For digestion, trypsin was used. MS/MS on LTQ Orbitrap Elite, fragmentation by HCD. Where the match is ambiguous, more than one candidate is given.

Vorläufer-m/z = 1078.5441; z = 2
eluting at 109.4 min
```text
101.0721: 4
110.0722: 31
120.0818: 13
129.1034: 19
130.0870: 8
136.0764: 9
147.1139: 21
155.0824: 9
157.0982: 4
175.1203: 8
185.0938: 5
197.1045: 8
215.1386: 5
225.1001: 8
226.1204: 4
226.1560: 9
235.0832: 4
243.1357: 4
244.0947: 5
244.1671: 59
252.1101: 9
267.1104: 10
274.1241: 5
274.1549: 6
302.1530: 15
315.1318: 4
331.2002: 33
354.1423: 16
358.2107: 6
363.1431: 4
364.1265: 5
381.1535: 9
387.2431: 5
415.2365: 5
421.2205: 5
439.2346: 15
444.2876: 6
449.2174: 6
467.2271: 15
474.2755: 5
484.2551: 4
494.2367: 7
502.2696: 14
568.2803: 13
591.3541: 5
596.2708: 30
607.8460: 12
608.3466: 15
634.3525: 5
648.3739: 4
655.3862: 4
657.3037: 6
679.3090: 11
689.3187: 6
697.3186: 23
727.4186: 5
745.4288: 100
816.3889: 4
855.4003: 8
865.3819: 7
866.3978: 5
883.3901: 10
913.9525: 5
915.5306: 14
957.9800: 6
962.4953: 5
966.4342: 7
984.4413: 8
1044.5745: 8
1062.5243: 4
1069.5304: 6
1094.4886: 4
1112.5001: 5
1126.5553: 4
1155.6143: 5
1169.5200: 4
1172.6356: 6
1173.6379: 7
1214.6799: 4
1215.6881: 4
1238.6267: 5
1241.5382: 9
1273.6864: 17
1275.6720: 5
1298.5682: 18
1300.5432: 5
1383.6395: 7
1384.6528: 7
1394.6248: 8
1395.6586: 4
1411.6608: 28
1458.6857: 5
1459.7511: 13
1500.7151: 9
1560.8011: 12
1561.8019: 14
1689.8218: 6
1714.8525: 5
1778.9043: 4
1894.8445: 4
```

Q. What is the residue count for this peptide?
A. Residues: 19.

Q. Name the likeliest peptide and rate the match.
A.
* LESHETWTQEGIPGFLSPK	almost certain, 99%

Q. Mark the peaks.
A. 745.4288 y7, 244.1671 y2, 331.2002 y3, 110.0722 H immonium, 596.2708 b5, 1411.6608 b12, 697.3186 b6, 147.1139 y1, 129.1034 y1-H2O, 1298.5682 b11, 1273.6864 y12, 354.1423 internal ESH, 467.2271 b4, 302.1530 internal PGF, 439.2346 a4, 502.2696 internal PGFLS, 915.5306 y9, 1561.8019 y14 M+1, 120.0818 F immonium, 1459.7511 y13, 1560.8011 y14, 679.3090 b6-H2O, 883.3901 b7, 267.1104 internal HE, 155.0824 internal PG, 1241.5382 b10, 226.1560 y2-H2O, 855.4003 a7, 197.1045 internal SH-CO, 130.0870 y1-NH3, 225.1001 internal SH, 984.4413 b8, 1044.5745 y10, 1394.6248 b12-NH3, 1173.6379 y11 M+1, 966.4342 b8-H2O, 865.3819 b7-H2O, 1069.5304 precursor-H2O++, 449.2174 b4-H2O, 1689.8218 y15, 1172.6356 y11, 444.2876 y4, 1155.6143 y11-NH3, 215.1386 a2, 1112.5001 b9, 415.2365 internal IPGF, 591.3541 y5, 913.9525 y16++, 727.4186 y7-H2O, 185.0938 internal SP, 1094.4886 b9-H2O, 315.1318 internal QEG, 101.0721 Q immonium, 243.1357 b2, 648.3739 y6, 157.0982 internal SP-CO

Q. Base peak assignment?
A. That peak, m/z 745.4288, is y7: the last 7 residues (PGFLSPK), charge 1+.

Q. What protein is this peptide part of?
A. Mitochondrial 37S ribosomal protein RSM26 (CAALFM_C504530WA, Q5AK82), residues 29 to 47.

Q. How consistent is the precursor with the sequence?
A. Theory gives m/z 1078.5366; the error is then +7.0 ppm.